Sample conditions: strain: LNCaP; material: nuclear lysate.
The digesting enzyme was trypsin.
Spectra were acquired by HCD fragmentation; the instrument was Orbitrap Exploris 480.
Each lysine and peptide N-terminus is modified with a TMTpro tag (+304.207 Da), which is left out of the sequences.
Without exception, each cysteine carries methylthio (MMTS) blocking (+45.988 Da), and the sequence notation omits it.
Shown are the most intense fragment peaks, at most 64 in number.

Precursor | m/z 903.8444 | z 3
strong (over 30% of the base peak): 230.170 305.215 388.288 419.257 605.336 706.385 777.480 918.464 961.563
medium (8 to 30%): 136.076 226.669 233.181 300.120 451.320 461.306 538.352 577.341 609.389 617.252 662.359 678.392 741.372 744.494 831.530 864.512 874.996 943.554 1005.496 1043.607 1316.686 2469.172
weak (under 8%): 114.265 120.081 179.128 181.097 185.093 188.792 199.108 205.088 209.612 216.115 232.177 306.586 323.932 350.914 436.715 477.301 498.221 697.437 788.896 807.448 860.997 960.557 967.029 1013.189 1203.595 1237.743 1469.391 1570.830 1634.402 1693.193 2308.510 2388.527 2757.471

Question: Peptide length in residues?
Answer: The peptide has 17 residues.

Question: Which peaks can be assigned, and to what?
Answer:
mz,ion
181.097,int. TP-H2O
185.093,int. SP
199.108,int. TP
300.120,int. PDS
305.215,cleaved tag
419.257,b1
451.320,y1
498.221,int. PDSPT
538.352,y2
577.341,a2
605.336,b2
609.389,y3
678.392,a3
697.437,y8++
706.385,b3
744.494,int. PTIK
777.480,y5
864.512,y6
874.996,b10++
918.464,b5
943.554,y7-H2O
961.563,y7
967.029,b12++
1005.496,b6
1203.595,b8
1316.686,b9

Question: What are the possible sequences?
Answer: NWTPDSPTIKPSPAASK, firm

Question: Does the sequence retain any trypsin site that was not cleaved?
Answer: Zero missed sites.

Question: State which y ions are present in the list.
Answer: y1, y2, y3, y5, y6, y7 and y8.

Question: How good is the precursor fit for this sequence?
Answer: The theoretical m/z is 903.8512, which gives an error of -7.6 ppm.

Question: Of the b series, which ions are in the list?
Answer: b1, b2, b3, b5, b6, b8, b9, b10 and b12.